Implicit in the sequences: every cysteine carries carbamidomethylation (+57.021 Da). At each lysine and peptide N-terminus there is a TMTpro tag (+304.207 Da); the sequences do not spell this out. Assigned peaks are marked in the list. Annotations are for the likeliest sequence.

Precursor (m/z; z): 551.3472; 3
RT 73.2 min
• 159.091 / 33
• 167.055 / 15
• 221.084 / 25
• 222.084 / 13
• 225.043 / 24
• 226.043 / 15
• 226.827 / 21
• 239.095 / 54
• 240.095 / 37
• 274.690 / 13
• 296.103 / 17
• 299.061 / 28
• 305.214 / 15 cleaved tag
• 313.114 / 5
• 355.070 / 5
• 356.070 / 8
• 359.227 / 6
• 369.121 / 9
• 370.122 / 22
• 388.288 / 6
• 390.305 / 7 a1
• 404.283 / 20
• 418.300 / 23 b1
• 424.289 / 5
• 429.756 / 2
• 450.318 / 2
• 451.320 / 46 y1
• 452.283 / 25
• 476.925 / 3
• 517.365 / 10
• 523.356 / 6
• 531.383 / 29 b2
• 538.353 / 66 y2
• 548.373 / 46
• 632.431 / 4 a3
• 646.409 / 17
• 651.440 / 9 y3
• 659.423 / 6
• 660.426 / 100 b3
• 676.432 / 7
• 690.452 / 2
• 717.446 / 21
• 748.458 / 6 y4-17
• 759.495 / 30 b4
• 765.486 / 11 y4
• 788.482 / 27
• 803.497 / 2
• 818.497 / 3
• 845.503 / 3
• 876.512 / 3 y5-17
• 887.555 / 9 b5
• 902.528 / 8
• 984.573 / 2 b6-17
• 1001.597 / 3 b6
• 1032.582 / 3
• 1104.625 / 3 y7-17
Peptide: ILEVQNLSK
Posterior probability: 0.99
PTMs: only the fixed ones
Molecular formula: C62[13C]14H132N14[15N]4O21
Mass error: +1.9 ppm
From protein: Uncharacterized protein (Bd0413, Q6MQP7)
Residues: 177-185
Species: Bdellovibrio bacteriovorus
Stretches of unproven order: none
Probable co-eluting peptide: VIEAAWGAPK (3+, m/z 550.67): b2 = 517.365, y2 = 548.373, b3 = 646.409, y4 = 676.432, b4 = 717.446, b5 = 788.482

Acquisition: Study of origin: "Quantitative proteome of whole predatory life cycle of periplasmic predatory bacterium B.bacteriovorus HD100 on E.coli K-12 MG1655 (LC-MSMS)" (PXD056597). Sample: Bdellovibrio bacteriovorus HD100. Conditions of this sample: strain: HD100 and K-12 MG1655; material: cell pellet; genotype: wild type; medium: Ca/HEPES buffer. Digestion: trypsin. Acquired on Orbitrap Fusion Lumos.